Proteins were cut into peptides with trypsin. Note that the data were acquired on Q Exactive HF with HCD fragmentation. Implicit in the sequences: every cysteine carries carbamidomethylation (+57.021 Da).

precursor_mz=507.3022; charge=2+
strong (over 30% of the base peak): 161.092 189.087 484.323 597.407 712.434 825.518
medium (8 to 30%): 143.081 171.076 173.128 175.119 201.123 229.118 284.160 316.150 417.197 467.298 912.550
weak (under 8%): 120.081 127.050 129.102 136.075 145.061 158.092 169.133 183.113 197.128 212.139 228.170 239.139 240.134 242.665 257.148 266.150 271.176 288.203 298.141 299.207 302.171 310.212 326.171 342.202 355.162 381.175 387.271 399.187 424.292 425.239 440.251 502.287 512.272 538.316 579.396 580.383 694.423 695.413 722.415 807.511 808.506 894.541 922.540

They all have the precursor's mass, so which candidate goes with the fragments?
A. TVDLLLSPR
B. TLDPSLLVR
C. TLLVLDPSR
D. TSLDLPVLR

The peptide is TSLDLPVLR (D).

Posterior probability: 99%
Assigned peaks: 158.092 (y1-NH3) | 161.092 (a2) | 169.133 (int. PV-CO) | 171.076 (b2-H2O) | 173.128 (int. SL-CO) | 175.119 (y1) | 183.113 (int. SL-H2O) | 189.087 (b2) | 197.128 (int. PV) | 201.123 (int. SL) | 229.118 (int. LD) | 242.665 (y4^2) | 271.176 (y2-NH3) | 284.160 (b3-H2O) | 288.203 (y2) | 298.141 (int. SLD-H2O) | 299.207 (y5^2) | 302.171 (b3) | 310.212 (int. LPV) | 316.150 (int. SLD) | 326.171 (int. DLP) | 342.202 (int. LDL) | 387.271 (y3) | 399.187 (b4-H2O) | 417.197 (b4) | 425.239 (int. DLPV) | 467.298 (y4-NH3) | 484.323 (y4) | 512.272 (b5-H2O) | 580.383 (y5-NH3) | 597.407 (y5) | 694.423 (y6-H2O) | 695.413 (y6-NH3) | 712.434 (y6) | 807.511 (y7-H2O) | 825.518 (y7) | 894.541 (y8-H2O) | 912.550 (y8)